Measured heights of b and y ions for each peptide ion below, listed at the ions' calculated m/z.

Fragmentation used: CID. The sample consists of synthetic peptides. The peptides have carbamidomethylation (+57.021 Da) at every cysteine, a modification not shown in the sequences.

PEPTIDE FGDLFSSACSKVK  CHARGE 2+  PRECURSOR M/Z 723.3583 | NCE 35
1299.60 : 24.0 b12+
1298.64 : 2.0 y12+
1241.62 : 2.0 y11+
1200.54 : 7.0 b11+
1126.59 : 6.0 y10+
1072.44 : 2.0 b10+
1013.51 : 69.0 y9+
985.41 : 2.0 b9+
866.44 : 100.0 y8+
825.38 : 1.0 b8+
779.41 : 32.0 y7+
754.34 : 2.0 b7+
692.38 : 41.0 y6+
667.31 : 5.0 b6+
650.31 : 12.0 b12++
649.82 : 14.0 y12++
621.34 : 38.0 y5+
600.77 : 1.0 b11++
580.28 : 14.0 b5+
563.80 : 34.0 y10++
507.26 : 7.0 y9++
461.31 : 7.0 y4+
433.21 : 8.0 b4+
390.21 : 1.0 y7++
374.28 : 3.0 y3+
320.12 : 29.0 b3+
246.18 : 4.0 y2+

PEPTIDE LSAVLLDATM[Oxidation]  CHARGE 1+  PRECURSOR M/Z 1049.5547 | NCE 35
936.47 : 3.9 y9+
884.51 : 92.1 b9+
849.44 : 22.4 y8+
783.46 : 100.0 b8+
778.40 : 23.7 y7+
712.42 : 73.7 b7+
679.33 : 60.5 y6+
597.40 : 57.9 b6+
566.25 : 43.4 y5+
484.31 : 36.8 b5+
453.16 : 11.8 y4+
371.23 : 7.9 b4+
338.14 : 2.6 y3+

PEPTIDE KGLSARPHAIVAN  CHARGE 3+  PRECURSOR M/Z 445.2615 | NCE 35
603.34 : 4.0 y12++
601.36 : 100.0 b12++
565.84 : 24.0 b11++
516.31 : 16.0 b10++
459.77 : 1.0 b9++
424.25 : 2.0 b8++
204.10 : 5.0 y2+
133.06 : 4.0 y1+